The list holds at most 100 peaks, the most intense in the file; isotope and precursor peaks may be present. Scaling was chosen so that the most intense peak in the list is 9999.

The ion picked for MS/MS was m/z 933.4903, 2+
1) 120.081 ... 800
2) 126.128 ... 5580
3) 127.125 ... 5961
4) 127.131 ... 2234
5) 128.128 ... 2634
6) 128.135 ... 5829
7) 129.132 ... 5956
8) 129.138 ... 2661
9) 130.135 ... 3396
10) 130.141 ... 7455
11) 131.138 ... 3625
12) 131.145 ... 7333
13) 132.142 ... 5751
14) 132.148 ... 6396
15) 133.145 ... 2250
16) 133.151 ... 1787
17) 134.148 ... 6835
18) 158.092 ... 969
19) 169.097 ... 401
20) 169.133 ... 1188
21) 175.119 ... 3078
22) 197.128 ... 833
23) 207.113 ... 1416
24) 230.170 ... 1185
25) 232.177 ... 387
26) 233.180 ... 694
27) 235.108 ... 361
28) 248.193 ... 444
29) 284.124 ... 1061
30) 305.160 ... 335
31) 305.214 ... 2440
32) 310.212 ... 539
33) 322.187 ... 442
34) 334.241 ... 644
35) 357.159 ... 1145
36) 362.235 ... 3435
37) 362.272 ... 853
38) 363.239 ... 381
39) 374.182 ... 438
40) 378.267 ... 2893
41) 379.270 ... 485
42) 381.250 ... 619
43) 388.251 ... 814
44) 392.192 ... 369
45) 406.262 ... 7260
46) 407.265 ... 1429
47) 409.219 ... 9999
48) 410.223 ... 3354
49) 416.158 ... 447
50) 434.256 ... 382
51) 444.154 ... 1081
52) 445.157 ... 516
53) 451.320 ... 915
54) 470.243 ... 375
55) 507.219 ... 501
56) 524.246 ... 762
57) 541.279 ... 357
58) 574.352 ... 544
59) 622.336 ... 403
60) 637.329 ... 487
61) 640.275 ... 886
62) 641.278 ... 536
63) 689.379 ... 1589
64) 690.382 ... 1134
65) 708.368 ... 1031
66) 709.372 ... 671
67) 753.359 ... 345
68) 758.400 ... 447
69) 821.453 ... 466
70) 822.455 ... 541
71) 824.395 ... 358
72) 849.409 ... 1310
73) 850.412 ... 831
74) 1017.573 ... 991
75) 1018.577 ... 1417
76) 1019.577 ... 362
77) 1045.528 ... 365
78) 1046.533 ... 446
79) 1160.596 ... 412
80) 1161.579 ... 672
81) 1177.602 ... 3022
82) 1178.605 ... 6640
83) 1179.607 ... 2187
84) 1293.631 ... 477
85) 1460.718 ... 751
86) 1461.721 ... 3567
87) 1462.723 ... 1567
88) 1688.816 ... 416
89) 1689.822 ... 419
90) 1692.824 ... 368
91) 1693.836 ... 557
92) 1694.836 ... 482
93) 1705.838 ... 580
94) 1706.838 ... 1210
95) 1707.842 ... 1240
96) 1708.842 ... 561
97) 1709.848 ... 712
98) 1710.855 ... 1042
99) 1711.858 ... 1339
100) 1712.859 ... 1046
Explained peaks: y1 (175.119), y2 (322.187), y3 (409.219), y4 (524.246), y5 (637.329), y6 (708.368), y7 (821.453), y9 (1017.573), y10 (1177.602), y13 (1460.718), b1 (406.262), b3 (574.352), b4 (689.379), b5 (849.409), b7 (1045.528), y1-NH3 (158.092), y2-NH3 (305.160), y3-NH3 (392.192), y4-NH3 (507.219), a1 (378.267), internal PA (169.097), internal PV-CO (169.133), internal PV (197.128), internal SF-CO (207.113), internal SF (235.108), internal PAD (284.124), internal PVI (310.212), internal C(cam)PV (357.159), internal PVIA (381.250), internal PADC(cam) (444.154), internal C(cam)PVI (470.243), internal PADC(cam)PV (640.275), F immonium (120.081), intact tag (305.214), tag reporter (126.128), tag reporter (127.125), tag reporter (127.131), tag reporter (128.128), tag reporter (128.135), tag reporter (129.132), tag reporter (129.138), tag reporter (130.135), tag reporter (130.141), tag reporter (131.138), tag reporter (131.145), tag reporter (132.142), tag reporter (132.148), tag reporter (133.145), tag reporter (133.151), tag reporter (134.148), a1 isotope (379.270), b1 isotope (407.265), y3 isotope (410.223), internal PADC(cam) isotope (445.157), internal PADC(cam)PV isotope (641.278), b4 isotope (690.382), y6 isotope (709.372), b5 isotope (850.412), b7 isotope (1046.533)
Rank 1: (tmtpro)-TPADC(cam)PVIAIDSFR
How sure: near certain, 99%
Competing matches: none found
PTMs: a TMTpro tag on the N-terminus and carbamidomethylation on C5; Elemental formula: C76[13C]7H133N19[15N]2O25S; Precursor error: -0.9 ppm; Explained intensity: 77%; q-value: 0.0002; Source protein: Endoplasmic reticulum resident protein 44 (Erp44, A6KJF6); Residues: 314-327; Residues whose order the peaks leave open: P2-A3, P6-V7

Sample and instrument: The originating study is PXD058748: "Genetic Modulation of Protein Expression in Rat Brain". Sample origin: Rattus norvegicus. Sample details: material: whole brain. Proteolysis: trypsin. Instrument: Orbitrap Fusion (fragmentation by HCD).